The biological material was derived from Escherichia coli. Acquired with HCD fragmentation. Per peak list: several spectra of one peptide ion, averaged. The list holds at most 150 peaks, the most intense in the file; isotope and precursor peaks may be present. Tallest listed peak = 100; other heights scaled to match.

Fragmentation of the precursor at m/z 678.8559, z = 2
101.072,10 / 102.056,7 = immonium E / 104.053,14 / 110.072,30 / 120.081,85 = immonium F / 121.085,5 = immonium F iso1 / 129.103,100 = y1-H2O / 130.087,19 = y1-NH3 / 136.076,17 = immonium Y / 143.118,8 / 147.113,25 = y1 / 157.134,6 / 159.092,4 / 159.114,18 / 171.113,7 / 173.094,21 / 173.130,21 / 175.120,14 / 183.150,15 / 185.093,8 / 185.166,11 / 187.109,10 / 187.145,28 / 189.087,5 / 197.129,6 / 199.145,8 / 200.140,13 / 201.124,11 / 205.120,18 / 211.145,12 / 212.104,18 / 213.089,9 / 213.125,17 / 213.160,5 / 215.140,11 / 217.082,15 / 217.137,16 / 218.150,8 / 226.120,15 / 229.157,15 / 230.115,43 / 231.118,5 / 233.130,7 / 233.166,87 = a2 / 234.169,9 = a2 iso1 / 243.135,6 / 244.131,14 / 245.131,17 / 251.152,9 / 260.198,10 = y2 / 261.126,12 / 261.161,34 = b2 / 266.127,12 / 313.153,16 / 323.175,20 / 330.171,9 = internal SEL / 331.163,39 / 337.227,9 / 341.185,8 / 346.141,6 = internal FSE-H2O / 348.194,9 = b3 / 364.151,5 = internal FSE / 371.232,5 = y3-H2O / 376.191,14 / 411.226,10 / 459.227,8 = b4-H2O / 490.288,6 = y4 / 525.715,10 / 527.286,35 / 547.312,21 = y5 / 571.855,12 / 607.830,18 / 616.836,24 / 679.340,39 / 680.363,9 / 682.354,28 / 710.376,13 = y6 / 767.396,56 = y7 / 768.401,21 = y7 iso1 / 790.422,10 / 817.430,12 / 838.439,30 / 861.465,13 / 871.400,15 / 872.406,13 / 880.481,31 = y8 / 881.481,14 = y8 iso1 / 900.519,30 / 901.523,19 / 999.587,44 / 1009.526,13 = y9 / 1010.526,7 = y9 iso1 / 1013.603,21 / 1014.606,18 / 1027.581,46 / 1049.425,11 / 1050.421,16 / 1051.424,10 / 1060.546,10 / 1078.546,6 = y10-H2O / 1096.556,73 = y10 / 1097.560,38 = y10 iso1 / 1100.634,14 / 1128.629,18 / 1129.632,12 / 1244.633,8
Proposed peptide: LFSELGYGTELK (prob. 99%)
Modifications: none; Chemical formula: C63H97N13O20; Matched intensity: 38%; Backbone bonds with an ion: 9 of 11